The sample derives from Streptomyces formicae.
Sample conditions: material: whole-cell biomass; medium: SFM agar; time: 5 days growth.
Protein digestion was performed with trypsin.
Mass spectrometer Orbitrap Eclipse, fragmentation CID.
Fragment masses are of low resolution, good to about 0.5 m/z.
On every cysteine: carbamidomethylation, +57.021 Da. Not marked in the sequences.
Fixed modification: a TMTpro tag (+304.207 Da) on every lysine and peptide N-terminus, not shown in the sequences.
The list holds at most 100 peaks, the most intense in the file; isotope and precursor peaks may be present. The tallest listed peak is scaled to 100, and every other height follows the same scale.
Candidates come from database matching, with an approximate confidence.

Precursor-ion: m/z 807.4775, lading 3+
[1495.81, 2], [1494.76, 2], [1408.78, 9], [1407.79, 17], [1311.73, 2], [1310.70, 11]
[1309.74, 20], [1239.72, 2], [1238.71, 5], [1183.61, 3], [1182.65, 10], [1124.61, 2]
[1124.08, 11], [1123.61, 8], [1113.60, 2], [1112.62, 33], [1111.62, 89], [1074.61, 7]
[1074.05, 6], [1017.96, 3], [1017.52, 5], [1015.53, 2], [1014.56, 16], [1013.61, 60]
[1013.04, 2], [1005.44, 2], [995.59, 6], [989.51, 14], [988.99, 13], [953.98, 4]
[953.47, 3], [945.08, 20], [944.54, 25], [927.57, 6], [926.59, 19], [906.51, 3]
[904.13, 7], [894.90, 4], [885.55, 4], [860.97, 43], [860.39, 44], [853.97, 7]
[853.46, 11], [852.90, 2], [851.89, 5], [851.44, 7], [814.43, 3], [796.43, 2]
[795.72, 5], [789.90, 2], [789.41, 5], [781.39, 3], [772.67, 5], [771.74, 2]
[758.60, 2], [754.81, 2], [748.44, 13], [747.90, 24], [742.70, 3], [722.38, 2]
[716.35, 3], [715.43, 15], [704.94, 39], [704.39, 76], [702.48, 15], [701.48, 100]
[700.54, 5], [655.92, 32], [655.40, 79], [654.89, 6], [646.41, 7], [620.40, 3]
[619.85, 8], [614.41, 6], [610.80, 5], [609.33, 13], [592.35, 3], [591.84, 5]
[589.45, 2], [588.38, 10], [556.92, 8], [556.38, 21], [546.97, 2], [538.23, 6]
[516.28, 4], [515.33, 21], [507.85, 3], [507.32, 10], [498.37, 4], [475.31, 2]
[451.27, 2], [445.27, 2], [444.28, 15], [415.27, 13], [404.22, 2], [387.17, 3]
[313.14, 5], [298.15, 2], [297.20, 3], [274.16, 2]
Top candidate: VALLPQSPQAPEAVTVAGLVR
Confidence in the match: near certain, 99%
Molecular formula: C103[13C]7H187N27[15N]2O31; Theoretical neutral mass: 2419.4123 Da; Precursor error: -0.7 ppm; Explained intensity: 68%; Bonds covered: 18 of 20; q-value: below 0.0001; Protein match: ABC-type cobalamin/Fe3+-siderophores transport system, ATPase component (KY5_3420c, A0A291QA50); Species: Streptomyces formicae; Neutral mass: 2419.411 Da
Assignments: [(274.16, "y2"), (387.17, "y3"), (404.22, "b1"), (444.28, "y4"), (445.27, "y4 isotope"), (475.31, "b2"), (507.85, "y10^2"), (515.33, "y5"), (516.28, "y5 isotope"), (556.38, "y11^2"), (588.38, "b3"), (589.45, "b3 isotope"), (591.84, "y12^2"), (614.41, "y6"), (646.41, "b10-18^2"), (655.40, "b10^2"), (701.48, "b4"), (702.48, "b4 isotope"), (704.39, "y14^2 or b11^2"), (715.43, "y7"), (716.35, "y7 isotope"), (747.90, "y15^2"), (814.43, "y8"), (853.46, "b14^2"), (860.39, "y17^2"), (885.55, "y9"), (904.13, "b15^2"), (926.59, "b6"), (927.57, "b6 isotope"), (944.54, "b16-18^2"), (989.51, "b17^2"), (995.59, "b7-18"), (1013.61, "b7"), (1017.52, "b18^2"), (1111.62, "y11"), (1112.62, "y11 isotope"), (1124.08, "b20^2"), (1182.65, "y12"), (1183.61, "y12 isotope"), (1238.71, "b9"), (1239.72, "b9 isotope"), (1309.74, "b10"), (1407.79, "y14"), (1408.78, "y14 isotope"), (1494.76, "y15"), (1495.81, "y15 isotope")]